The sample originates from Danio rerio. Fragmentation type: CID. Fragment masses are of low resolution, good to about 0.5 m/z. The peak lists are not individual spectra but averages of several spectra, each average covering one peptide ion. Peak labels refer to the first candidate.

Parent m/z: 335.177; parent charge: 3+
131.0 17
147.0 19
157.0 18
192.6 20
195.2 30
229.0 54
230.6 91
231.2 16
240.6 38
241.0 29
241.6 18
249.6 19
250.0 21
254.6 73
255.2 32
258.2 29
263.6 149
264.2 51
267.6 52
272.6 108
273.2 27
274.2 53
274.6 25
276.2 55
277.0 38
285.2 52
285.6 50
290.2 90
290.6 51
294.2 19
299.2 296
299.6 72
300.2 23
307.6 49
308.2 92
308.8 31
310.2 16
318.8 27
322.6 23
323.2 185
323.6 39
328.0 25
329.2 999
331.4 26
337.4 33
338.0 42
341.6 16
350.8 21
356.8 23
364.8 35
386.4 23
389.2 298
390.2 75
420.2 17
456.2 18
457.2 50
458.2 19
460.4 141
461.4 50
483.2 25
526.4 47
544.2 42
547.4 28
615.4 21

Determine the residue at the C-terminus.
Lysine, i.e. K.

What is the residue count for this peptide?
Residues: 10.

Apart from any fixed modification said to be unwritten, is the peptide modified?
No modifications to list.

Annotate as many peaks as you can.
276.2	y2
389.2	y3
460.4	y4
230.6	y4(2+)
547.4	y5
457.2	b5
544.2	b6
272.6	b6(2+)
615.4	b7
308.2	b7(2+)
263.6	b6-18(2+)
299.2	b7-18(2+)
329.2	p-18(3+)
390.2	y3 iso1
458.2	b5 iso1
461.4	y4 iso1

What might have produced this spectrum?
GRGDASAIEK 0.99

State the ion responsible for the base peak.
m/z 329.2 is p-18(3+): the whole peptide after loss of water.